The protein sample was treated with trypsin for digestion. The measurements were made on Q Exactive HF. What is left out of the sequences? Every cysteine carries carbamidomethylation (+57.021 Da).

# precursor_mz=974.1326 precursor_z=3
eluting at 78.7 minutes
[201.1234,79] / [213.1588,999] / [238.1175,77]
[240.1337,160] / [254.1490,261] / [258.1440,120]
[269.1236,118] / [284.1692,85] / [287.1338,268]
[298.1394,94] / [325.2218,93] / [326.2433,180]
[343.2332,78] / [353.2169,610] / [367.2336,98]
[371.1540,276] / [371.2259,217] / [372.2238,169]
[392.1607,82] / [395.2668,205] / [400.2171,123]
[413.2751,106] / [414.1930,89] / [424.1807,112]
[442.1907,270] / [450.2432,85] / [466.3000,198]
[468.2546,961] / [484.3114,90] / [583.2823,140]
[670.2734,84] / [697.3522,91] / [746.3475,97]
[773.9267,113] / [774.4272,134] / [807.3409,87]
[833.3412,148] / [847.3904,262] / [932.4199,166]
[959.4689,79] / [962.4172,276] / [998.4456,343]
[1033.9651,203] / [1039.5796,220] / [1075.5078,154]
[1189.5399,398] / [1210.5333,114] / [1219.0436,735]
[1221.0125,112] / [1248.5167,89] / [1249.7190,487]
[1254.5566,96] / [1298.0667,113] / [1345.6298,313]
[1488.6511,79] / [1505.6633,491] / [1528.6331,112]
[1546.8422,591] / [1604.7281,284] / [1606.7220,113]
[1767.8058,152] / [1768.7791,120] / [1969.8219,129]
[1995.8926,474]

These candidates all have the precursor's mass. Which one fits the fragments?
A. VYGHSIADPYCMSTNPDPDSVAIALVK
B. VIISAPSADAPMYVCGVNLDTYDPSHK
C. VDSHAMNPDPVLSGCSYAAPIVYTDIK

(B)

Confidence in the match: high, 99%
Fragment annotation: 201.1234 [internal IS], 213.1588 [b2], 284.1692 [y2], 326.2433 [b3], 371.1540 [internal PSAD], 392.1607 [internal PMY], 395.2668 [b4-18], 413.2751 [b4], 442.1907 [internal PSADA], 450.2432 [y4-18], 466.3000 [b5-18], 468.2546 [y4], 484.3114 [b5], 583.2823 [y5], 746.3475 [y6], 847.3904 [y7], 962.4172 [y8], 998.4456 [y17^2], 1033.9651 [y18^2], 1075.5078 [y9], 1189.5399 [y10], 1210.5333 [y22-17^2], 1219.0436 [y22^2], 1254.5566 [y23^2], 1298.0667 [y24^2], 1345.6298 [y12], 1488.6511 [y13-17], 1505.6633 [y13], 1604.7281 [y14], 1767.8058 [y15], 1995.8926 [y17]
Another precursor seems to contribute: ATNLPEAPLPVIETPEVR, 2+, precursor 973.54. Ions: 287.1338 [b3], 400.2171 [b4], 697.3522 [b7], 1039.5796 [y9], 1546.8422 [y14]